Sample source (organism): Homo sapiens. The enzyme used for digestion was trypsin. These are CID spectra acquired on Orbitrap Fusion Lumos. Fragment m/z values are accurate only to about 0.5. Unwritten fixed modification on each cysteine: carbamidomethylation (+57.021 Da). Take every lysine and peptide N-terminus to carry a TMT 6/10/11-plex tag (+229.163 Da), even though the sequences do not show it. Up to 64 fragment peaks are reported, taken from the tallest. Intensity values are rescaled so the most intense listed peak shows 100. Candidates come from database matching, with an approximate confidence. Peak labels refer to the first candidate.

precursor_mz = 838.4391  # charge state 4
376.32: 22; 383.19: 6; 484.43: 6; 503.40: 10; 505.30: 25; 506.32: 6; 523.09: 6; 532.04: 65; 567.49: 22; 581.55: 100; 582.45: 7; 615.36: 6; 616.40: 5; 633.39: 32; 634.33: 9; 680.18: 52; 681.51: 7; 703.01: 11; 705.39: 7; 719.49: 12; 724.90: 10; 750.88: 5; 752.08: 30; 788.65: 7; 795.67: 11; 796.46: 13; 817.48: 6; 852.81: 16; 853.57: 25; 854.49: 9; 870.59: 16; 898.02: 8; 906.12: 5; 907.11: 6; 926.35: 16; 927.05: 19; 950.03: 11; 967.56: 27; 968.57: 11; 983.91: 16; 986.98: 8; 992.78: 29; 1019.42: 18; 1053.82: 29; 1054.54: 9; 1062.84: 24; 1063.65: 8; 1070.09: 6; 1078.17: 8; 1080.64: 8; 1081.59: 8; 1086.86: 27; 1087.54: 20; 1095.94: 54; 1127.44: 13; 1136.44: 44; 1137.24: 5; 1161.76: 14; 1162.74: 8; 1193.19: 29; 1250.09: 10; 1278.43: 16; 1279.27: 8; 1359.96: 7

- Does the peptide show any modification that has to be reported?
  The answer is no.

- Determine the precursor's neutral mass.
  Multiplying (m/z − 1.00728) by 4 gives a neutral mass of 3349.727 Da.

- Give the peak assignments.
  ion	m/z
y1 +K	376.32
y2 +E	505.30
y3 +Q	633.39
y4 +Y	796.46
y5 +G	853.57
y6 +N	967.56
y6^2+	484.43
y7 +I	1080.64
y17^2+	1095.94
b7^2+	503.40
b8^2+ +G	532.04
b9 +V	1161.76
b9^2+	581.55
b13^2+	788.65
b16^2+ +YIN	983.91
b17^2+ +A	1019.42
b19^2+ +SF	1136.44
b21^2+ +IN	1250.09
b22^2+ +G	1278.43
b23^2+ +Y	1359.96
y3-18	615.36
b18-18^2+	1053.82
b18^2+ or b8	1062.84
y2 isotope	506.32
y3 isotope	634.33
y5 isotope	854.49
y6 isotope	968.57
b9 isotope	1162.74

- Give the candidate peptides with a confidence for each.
  VHLTPVEGVPDSDYINASFINGYQEK, almost certain

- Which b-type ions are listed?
  b7, b8, b9, b13, b16, b17, b19, b21, b22 and b23.

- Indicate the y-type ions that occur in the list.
  y1, y2, y3, y4, y5, y6, y7 and y17.

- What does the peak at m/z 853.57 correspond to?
  The ion at m/z 853.57 is y5, corresponding to the last 5 residues (GYQEK), charge 1+.